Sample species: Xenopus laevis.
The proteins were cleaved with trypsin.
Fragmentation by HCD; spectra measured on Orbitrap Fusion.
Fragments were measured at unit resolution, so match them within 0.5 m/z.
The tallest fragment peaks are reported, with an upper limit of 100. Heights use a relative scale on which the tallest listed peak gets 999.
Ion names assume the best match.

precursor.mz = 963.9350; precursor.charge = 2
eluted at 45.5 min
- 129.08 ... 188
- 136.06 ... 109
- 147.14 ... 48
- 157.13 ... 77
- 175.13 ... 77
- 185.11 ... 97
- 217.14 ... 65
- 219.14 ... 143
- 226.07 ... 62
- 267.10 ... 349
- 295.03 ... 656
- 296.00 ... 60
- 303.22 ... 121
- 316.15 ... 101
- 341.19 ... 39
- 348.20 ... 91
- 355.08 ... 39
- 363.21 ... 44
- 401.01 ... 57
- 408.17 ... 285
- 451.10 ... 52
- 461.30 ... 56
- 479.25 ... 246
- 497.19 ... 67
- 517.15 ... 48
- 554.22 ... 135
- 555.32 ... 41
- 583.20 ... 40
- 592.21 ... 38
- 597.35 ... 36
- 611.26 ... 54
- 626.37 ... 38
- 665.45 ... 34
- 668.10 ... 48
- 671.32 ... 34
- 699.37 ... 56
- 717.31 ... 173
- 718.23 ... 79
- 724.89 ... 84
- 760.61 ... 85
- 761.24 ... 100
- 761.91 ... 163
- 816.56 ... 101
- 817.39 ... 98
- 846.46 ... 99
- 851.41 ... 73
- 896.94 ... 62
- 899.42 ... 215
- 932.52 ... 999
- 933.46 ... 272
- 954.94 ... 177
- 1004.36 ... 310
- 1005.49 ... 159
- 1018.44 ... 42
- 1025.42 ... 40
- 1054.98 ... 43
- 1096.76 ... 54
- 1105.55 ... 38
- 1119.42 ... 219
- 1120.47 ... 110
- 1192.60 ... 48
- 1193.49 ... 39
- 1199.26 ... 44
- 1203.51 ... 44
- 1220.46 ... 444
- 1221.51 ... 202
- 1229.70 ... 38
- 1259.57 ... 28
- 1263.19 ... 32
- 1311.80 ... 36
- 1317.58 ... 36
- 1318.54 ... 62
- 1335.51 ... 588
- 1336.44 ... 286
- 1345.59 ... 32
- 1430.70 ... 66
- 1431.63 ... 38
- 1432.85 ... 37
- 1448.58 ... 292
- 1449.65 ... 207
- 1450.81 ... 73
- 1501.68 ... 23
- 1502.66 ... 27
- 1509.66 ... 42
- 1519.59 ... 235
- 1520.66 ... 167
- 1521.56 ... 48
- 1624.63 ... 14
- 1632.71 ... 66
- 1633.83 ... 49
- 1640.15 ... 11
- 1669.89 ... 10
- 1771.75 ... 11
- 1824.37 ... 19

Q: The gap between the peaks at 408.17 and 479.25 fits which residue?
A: The spacing of 71.08 matches alanine (A), whose residue mass is 71.04.

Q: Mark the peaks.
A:
157.13	y1-H2O
175.13	y1
267.10	a2
295.03	b2
303.22	y2
408.17	b3
451.10	a4
461.30	b4-H2O
479.25	b4
497.19	y4
554.22	y5
555.32	y5 isotope
592.21	b5
699.37	y6-H2O
717.31	y6
718.23	y6 isotope
724.89	y13 2+
760.61	y14 2+
846.46	y7
954.94	parent-H2O 2+
1004.36	y9
1005.49	y9 isotope
1119.42	y10
1120.47	y10 isotope
1192.60	b11-H2O
1203.51	y11-NH3
1220.46	y11
1221.51	y11 isotope
1317.58	y12-H2O
1318.54	y12-NH3
1335.51	y12
1336.44	y12 isotope
1345.59	a12
1448.58	y13
1449.65	y13 isotope
1501.68	y14-H2O
1502.66	y14-NH3
1519.59	y14
1520.66	y14 isotope
1624.63	b15
1632.71	y15
1633.83	y15 isotope

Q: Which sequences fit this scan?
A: YMIALDTDASEYGGHQR, probability 0.99

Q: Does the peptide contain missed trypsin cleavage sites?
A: There are none.

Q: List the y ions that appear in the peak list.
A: y1, y2, y4, y5, y6, y7, y9, y10, y11, y12, y13, y14 and y15.